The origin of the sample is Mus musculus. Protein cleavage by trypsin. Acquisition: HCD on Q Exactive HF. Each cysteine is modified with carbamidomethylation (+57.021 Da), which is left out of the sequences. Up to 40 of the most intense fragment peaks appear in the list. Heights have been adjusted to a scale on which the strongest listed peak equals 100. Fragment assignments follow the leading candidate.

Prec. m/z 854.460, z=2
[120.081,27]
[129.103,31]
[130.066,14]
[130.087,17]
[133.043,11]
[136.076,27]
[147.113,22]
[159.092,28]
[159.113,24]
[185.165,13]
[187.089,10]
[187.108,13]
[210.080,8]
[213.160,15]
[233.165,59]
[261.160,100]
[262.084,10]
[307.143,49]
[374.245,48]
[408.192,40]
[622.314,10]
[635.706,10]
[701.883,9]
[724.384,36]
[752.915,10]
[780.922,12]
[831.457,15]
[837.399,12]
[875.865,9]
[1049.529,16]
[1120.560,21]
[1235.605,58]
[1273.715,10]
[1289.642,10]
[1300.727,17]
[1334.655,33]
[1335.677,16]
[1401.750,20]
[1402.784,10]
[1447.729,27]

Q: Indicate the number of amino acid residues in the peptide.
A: Residue count: 15.

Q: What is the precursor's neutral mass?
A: (m/z − 1.00728) × 2 = 1706.905 Da.

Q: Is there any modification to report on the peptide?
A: Yes. What should be reported: formylation on S5.

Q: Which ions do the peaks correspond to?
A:
y1+ +K 147.113
y2+ +C 307.143
y3+ +T 408.192
y5+ +TI 622.314
y9+ 1049.529
y10+ +A 1120.560
y11+ +S(fo) 1235.605
y12+ +V 1334.655
y13+ +L 1447.729
y13++ 724.384
y14++ +L 780.922
b2+ +FL 261.160
b3+ +L 374.245
b12+ 1300.727
b13+ +T 1401.750
y1-H2O+ 129.103
y1-NH3+ 130.087
a2+ 233.165
internal-LV-CO 185.165
internal-LV 213.160
internal-TC 262.084
immonium F 120.081
immonium C(cam) 133.043

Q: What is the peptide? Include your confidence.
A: FLLVS(fo)AGDRVTITCK
Confidence: high
Other possibilities: n/a